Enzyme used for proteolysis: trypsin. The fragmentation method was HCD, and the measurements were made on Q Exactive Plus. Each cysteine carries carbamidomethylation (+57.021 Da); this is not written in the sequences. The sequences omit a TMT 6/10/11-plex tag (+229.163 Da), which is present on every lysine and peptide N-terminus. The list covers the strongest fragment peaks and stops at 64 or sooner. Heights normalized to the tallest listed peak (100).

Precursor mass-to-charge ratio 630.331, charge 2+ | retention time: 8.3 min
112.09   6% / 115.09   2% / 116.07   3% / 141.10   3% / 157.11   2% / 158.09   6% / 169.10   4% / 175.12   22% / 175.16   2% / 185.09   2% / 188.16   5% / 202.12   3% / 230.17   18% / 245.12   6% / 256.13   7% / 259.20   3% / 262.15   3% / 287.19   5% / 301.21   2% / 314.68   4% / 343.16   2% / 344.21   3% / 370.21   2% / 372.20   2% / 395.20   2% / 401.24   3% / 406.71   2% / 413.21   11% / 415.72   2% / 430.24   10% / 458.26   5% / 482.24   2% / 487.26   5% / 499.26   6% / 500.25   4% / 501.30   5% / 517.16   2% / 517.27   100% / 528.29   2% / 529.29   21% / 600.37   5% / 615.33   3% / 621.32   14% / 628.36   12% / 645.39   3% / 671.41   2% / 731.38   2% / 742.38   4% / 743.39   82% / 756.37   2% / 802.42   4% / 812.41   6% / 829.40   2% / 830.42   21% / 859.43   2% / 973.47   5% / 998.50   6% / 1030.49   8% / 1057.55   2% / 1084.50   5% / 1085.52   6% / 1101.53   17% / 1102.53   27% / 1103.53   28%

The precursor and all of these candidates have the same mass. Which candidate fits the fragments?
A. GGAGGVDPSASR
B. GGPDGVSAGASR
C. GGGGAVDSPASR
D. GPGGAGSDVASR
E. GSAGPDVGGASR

C, sequence GGGGAVDSPASR. Per candidate, the matched b and y ions number 12 for A, 7 for B, 15 for C, 6 for D and 6 for E.

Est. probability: 99%
Fragment annotation: 112.09 -> R-NH3 immonium, 141.10 -> int PA-CO, 157.11 -> y1-H2O, 158.09 -> y1-NH3, 169.10 -> int PA, 175.12 -> y1, 185.09 -> int SP, 230.17 -> tag ion, 245.12 -> y2-NH3, 256.13 -> int SPA, 259.20 -> a1, 262.15 -> y2, 287.19 -> b1, 344.21 -> b2, 401.24 -> b3, 413.21 -> y4-NH3, 430.24 -> y4, 458.26 -> b4, 499.26 -> y5-H2O, 500.25 -> y5-NH3, 501.30 -> a5, 517.27 -> y5, 529.29 -> b5, 600.37 -> a6, 621.32 -> parent-H2O++, 628.36 -> b6, 743.39 -> b7, 812.41 -> b8-H2O, 830.42 -> b8, 859.43 -> y9, 973.47 -> y11, 998.50 -> b10